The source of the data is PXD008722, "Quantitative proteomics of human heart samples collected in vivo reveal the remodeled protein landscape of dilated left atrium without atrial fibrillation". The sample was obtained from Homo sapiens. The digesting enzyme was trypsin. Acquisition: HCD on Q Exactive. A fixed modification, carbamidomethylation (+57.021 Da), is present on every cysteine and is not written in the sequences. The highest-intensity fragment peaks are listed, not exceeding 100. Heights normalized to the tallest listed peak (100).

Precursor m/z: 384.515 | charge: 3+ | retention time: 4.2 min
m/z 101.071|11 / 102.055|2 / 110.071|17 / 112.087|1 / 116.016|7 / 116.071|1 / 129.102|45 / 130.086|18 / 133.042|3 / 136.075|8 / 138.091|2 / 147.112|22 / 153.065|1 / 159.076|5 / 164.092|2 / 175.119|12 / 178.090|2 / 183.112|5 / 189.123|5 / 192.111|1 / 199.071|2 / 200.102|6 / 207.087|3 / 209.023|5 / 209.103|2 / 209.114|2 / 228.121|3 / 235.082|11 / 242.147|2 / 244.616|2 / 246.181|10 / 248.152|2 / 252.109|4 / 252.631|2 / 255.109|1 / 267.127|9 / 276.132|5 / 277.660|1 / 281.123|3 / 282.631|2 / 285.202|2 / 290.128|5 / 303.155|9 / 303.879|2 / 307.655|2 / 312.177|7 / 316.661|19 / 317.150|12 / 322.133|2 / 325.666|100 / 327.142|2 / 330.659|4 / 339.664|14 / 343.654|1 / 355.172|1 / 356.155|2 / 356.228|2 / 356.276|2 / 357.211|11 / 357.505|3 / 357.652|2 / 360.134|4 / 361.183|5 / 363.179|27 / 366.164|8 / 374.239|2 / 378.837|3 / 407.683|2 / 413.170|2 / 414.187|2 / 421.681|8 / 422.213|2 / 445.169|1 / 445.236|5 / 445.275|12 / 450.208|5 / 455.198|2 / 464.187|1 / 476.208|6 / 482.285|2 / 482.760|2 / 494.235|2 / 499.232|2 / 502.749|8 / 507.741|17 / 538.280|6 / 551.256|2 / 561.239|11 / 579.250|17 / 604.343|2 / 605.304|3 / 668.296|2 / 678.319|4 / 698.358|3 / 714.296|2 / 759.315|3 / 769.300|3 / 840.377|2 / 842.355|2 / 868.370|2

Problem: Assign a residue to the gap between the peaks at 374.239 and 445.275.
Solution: They sit 71.036 apart, and that matches alanine (A) (residue mass 71.037).

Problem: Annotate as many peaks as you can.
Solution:
- y(1), 147.112
- y(2), 246.181
- y(3), 374.239
- y(4), 445.275
- y(5), 605.304
- y(5)^2, 303.155
- y(7)^2, 445.236
- y(8)^2, 502.749
- y(1)-H2O, 129.102
- y(1)-NH3, 130.086
- y(3)-H2O, 356.228
- y(3)-NH3, 357.211
- y(8)-NH3^2, 494.235
- b(2)-CH4SO, 199.071
- b(3)-CH4SO, 355.172
- b(6)-CH4SO, 714.296
- b(7)-CH4SO, 842.355
- b(7)-NH3^2, 445.169
- precursor-CH4SO^3, 363.179
- precursor-NH3^3, 378.837
- imm. Q, 101.071
- imm. R-NH3, 112.087
- imm. C(cam), 133.042

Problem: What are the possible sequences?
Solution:
* M[Oxidation]DRQCAQVK (prob. 0.99)